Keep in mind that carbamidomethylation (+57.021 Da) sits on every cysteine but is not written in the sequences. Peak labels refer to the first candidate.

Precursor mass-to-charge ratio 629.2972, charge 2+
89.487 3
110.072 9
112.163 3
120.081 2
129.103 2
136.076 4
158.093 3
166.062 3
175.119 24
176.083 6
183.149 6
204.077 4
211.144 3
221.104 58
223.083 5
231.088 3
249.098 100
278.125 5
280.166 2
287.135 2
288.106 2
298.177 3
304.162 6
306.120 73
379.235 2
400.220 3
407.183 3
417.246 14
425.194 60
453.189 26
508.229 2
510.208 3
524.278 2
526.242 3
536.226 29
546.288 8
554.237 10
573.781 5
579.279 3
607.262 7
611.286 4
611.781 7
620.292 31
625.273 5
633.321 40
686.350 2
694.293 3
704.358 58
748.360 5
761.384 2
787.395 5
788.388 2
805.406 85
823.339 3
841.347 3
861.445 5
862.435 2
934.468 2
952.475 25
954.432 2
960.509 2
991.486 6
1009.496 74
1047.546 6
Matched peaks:
m/z 175.119: y1 +R
m/z 304.162: y2 +E
m/z 417.246: y3 +L
m/z 546.288: y4 +E
m/z 633.321: y5 +S
m/z 704.358: y6 +A
m/z 805.406: y7 +T
m/z 952.475: y8 +F
m/z 1009.496: y9 +G
m/z 573.781: y10^2 +H
m/z 249.098: b2 +(-17.03)-QH
m/z 306.120: b3 +G
m/z 453.189: b4 +F
m/z 554.237: b5 +T
m/z 625.273: b6 +A
m/z 841.347: b8 +SE
m/z 954.432: b9 +L
m/z 158.093: y1-NH3
m/z 287.135: y2-NH3
m/z 400.220: y3-NH3
m/z 686.350: y6-H2O
m/z 787.395: y7-H2O
m/z 934.468: y8-H2O
m/z 991.486: y9-H2O
m/z 231.088: b2-H2O
m/z 288.106: b3-H2O
m/z 536.226: b5-H2O
m/z 607.262: b6-H2O
m/z 694.293: b7-H2O
m/z 823.339: b8-H2O
m/z 221.104: a2
m/z 278.125: a3
m/z 425.194: a4
m/z 526.242: a5
m/z 620.292: precursor-H2O^2
m/z 110.072: immonium H
m/z 120.081: immonium F
Possible sequences:
  (-17.03)-QHGFTASELER	0.99
Molecular formula: C54H80N16O19
Share of listed intensity explained: 89%
Backbone bonds with an ion: 10 of 10
Source protein: Peptidase, M16 family (PBR_0432, D8DUF2)
Position in protein: 374-384
Organism: Segatella baroniae

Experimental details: Sample: Segatella baroniae B14. Recorded for this sample: strain: B14; material: cells; medium: M2-B. The peptides result from digestion with trypsin. Data were collected with HCD fragmentation on Q Exactive HF.